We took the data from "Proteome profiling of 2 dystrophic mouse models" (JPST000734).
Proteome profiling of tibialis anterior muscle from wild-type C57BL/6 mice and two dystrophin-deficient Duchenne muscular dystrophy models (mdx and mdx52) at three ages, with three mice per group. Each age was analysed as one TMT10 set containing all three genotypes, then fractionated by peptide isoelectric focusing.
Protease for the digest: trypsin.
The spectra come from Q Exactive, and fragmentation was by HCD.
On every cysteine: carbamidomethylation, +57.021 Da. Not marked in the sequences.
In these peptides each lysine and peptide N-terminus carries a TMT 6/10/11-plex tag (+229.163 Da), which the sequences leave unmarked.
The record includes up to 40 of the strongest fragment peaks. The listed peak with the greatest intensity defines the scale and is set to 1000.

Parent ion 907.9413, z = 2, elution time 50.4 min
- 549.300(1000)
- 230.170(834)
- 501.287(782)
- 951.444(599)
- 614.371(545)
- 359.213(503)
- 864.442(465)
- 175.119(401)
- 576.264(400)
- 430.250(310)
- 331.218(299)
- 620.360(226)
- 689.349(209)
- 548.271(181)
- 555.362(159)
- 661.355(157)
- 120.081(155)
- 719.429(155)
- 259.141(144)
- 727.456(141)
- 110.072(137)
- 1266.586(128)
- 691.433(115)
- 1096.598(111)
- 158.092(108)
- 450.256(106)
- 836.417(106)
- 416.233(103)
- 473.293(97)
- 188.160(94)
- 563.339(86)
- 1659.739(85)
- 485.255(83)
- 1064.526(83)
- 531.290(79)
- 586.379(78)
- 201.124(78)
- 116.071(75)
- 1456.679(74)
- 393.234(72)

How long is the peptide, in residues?
It has 14 residues.

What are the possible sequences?
EGCIFDLSDSSVTR
Probability: 99%

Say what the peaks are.
y1+ 175.119, y5+ 549.300, y8+ 864.442, y13+ 1456.679, b1+ 359.213, b2+ 416.233, b3+ 576.264, b4+ 689.349, b5+ 836.417, b6+ 951.444, b7+ 1064.526, b9+ 1266.586, y1-NH3+ 158.092, y2-NH3+ 259.141, y5-H2O+ 531.290, a1+ 331.218, a3+ 548.271, a4+ 661.355, internal LS 201.124, Imm-F 120.081, cleaved tag 230.170

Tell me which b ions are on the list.
b1, b2, b3, b4, b5, b6, b7 and b9.

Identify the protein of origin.
N-terminal Xaa-Pro-Lys N-methyltransferase 2 (Ntmt2, B2RXM4), residues 227 to 240.

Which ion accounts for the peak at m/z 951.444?
The peak at m/z 951.444 is b6+: the first 6 residues (EGCIFD), charge 1+.